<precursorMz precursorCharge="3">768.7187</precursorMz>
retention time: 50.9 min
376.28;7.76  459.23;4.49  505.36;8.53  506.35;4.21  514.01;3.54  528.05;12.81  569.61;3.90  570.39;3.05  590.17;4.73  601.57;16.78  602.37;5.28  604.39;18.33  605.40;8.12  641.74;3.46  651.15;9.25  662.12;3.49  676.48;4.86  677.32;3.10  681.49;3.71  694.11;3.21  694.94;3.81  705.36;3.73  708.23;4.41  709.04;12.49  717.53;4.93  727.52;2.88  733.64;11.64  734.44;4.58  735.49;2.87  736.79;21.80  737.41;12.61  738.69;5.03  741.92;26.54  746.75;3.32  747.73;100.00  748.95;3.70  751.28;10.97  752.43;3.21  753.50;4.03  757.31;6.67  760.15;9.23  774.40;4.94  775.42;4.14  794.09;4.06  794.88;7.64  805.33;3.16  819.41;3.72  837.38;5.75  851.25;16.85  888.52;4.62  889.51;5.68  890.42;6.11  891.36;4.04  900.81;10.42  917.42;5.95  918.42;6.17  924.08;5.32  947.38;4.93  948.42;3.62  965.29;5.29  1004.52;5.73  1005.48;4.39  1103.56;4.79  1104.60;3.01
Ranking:
1. (+229.16)-NDANC(+57.02)IHM(+15.99)VDN(+0.98)GIVEK(+229.16) 0.95
PTMs: a TMT 6/10/11-plex tag on the N-terminus, carbamidomethylation on C5, oxidation on M8, deamidation on N11 and a TMT 6/10/11-plex tag on K16 | Theoretical neutral mass: 2303.1292 Da | Precursor mass error: +2.2 ppm | Protein match: Rap1 GTPase-GDP dissociation stimulator 1 (RAP1GDS1, P52306) | Location: 346-361 | Taxon: Homo sapiens | Precursor neutral mass: 2303.134 Da | Residues the ladder does not order: N1-D2, A3-C5
Labelled peaks:
376.28;7.76 [y1]  459.23;4.49 [b2]  505.36;8.53 [y2]  506.35;4.21 [?]  514.01;3.54 [?]  528.05;12.81 [b7++]  569.61;3.90 [?]  570.39;3.05 [?]  590.17;4.73 [?]  601.57;16.78 [b8++]  602.37;5.28 [?]  604.39;18.33 [y3]  605.40;8.12 [y3 isotope]  641.74;3.46 [?]  651.15;9.25 [b9++]  662.12;3.49 [?]  676.48;4.86 [?]  677.32;3.10 [?]  681.49;3.71 [?]  694.11;3.21 [?]  694.94;3.81 [?]  705.36;3.73 [?]  708.23;4.41 [?]  709.04;12.49 [?]  717.53;4.93 [y4]  727.52;2.88 [?]  733.64;11.64 [?]  734.44;4.58 [?]  735.49;2.87 [?]  736.79;21.80 [?]  737.41;12.61 [?]  738.69;5.03 [?]  741.92;26.54 [y11-H2O++]  746.75;3.32 [?]  747.73;100.00 [?]  748.95;3.70 [?]  751.28;10.97 [y11++]  752.43;3.21 [?]  753.50;4.03 [?]  757.31;6.67 [?]  760.15;9.23 [?]  774.40;4.94 [y5]  775.42;4.14 [?]  794.09;4.06 [?]  794.88;7.64 [?]  805.33;3.16 [?]  819.41;3.72 [?]  837.38;5.75 [?]  851.25;16.85 [b13++]  888.52;4.62 [?]  889.51;5.68 [y6]  890.42;6.11 [?]  891.36;4.04 [?]  900.81;10.42 [b14++]  917.42;5.95 [b6]  918.42;6.17 [?]  924.08;5.32 [?]  947.38;4.93 [?]  948.42;3.62 [?]  965.29;5.29 [?]  1004.52;5.73 [y7]  1005.48;4.39 [y7 isotope]  1103.56;4.79 [y8]  1104.60;3.01 [y8 isotope]

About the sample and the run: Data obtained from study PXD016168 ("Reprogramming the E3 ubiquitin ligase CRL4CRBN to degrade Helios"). Taxon: Homo sapiens. The sample: run type: fraction series; strain: Jurkat; material: cells; health: T-cell acute lymphoblastic leukemia cell line; time: 4 hours; tmt channels: vehicle (DMSO) x3, ALV1 1 µM, ALV2 1 µM; fraction: 5. The digesting enzyme was trypsin. MS/MS on Orbitrap Fusion Lumos, fragmentation by CID. MS2 resolution: low (0.5 m/z tolerance).